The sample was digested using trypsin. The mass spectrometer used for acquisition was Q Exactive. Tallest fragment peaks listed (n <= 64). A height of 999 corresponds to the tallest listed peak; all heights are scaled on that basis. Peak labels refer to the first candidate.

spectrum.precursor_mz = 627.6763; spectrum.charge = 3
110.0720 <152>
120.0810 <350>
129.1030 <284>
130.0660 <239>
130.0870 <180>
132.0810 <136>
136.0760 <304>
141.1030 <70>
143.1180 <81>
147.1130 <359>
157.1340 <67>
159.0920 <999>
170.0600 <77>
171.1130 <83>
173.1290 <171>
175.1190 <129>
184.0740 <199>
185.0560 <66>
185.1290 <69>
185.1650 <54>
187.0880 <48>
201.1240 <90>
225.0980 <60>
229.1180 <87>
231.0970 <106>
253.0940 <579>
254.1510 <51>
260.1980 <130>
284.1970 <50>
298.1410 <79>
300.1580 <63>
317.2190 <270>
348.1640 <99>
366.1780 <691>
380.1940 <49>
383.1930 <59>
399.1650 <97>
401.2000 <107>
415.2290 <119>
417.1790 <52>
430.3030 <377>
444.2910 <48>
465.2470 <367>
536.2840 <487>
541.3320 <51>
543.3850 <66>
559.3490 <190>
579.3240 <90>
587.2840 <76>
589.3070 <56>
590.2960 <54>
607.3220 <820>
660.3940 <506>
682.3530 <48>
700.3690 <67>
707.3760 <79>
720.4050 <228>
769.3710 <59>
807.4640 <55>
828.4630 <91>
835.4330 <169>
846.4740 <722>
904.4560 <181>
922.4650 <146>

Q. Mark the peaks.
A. immonium H = 110.0720, y(1)-H2O = 129.1030, y(1)-NH3 = 130.0870, int. VA-CO = 143.1180, y(1) = 147.1130, int. AL-CO = 157.1340, immonium W = 159.0920, int. VA = 171.1130, int. SI-CO = 173.1290, int. AL = 185.1290, int. SI = 201.1240, a(2) = 225.0980, int. LD = 229.1180, int. TE = 231.0970, b(2) = 253.0940, y(2) = 260.1980, int. LVA = 284.1970, int. ALD = 300.1580, y(3) = 317.2190, b(3)-H2O = 348.1640, b(3) = 366.1780, int. WTE-H2O = 399.1650, y(7)-NH3++ = 415.2290, int. WTE = 417.1790, y(4) = 430.3030, b(4) = 465.2470, b(5) = 536.2840, y(5)-H2O = 541.3320, y(5) = 559.3490, a(6) = 579.3240, b(6)-H2O = 589.3070, b(6) = 607.3220, y(6) = 660.3940, b(7) = 720.4050, y(7)-H2O = 828.4630, b(8) = 835.4330, y(7) = 846.4740, b(9)-H2O = 904.4560, b(9) = 922.4650

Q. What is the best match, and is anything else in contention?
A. DHLVAALDSIWTELGIK
Estimated confidence: confident, 99%

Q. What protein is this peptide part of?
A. 5-aminolevulinate synthase, mitochondrial (alv-1, Q7RVY5), residues 528 to 544.